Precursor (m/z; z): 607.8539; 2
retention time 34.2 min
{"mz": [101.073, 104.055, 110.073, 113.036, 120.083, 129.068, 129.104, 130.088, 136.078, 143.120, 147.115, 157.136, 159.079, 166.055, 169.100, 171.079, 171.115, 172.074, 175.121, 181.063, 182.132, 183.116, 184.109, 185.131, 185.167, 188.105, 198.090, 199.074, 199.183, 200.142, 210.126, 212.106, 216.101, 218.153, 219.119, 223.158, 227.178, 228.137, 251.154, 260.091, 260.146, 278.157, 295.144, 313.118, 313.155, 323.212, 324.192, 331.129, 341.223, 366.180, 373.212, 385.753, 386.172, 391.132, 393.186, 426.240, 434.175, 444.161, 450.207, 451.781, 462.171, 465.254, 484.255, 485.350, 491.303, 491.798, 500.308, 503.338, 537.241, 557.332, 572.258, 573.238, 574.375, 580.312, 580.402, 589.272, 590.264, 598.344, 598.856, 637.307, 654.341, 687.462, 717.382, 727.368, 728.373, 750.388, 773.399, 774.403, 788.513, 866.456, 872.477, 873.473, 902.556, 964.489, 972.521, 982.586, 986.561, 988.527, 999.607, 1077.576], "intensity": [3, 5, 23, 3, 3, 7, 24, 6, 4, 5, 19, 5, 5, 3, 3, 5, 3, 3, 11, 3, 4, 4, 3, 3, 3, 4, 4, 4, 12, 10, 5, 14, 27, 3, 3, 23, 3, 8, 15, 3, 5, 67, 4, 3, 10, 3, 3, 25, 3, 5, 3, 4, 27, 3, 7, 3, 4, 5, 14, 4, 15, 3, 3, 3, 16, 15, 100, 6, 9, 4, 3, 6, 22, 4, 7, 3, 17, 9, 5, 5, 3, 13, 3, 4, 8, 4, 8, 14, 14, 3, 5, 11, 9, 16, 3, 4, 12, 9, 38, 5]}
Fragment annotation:
ion	m/z
y(9)++	500.31
y(9)	999.61
b(2)	216.10
y(5)	574.38
y(9)-H2O++	491.30
y(9)-NH3++	491.80
y(7)	788.51
y(6)	687.46
y(1)	175.12
b(3)	313.16
y(8)	902.56
y(4)	503.34
y(10)++	557.33
b(2)-H2O	198.09
y(9)-NH3	982.59
a(2)	188.11
b(2)-NH3	199.07
y(8)++	451.78
y(7)-H2O++	385.75
b(3)-H2O	295.14
TIAS internal	373.21
PNTI internal	426.24
Call: TNPNTIASIKR (confidence 0.99)
Modifications: none | Elemental formula: C51H91N17O17 | Calculated mass: 1213.6779 Da | Intensity explained: 34% | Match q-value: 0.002 | Source protein: Chaperone protein DnaK (dnaK, A0AAW8R8X6) | Observed mass: 1213.693 Da | Specificity: one end was not made by the enzyme

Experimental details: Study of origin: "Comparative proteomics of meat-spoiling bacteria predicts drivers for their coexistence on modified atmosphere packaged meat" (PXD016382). The sample: material: bacterial cells; medium: meat simulation medium; time: exponential growth phase. enzyme=trypsin. The peptide ions were fragmented by HCD; the mass spectrometer was Q Exactive HF-X.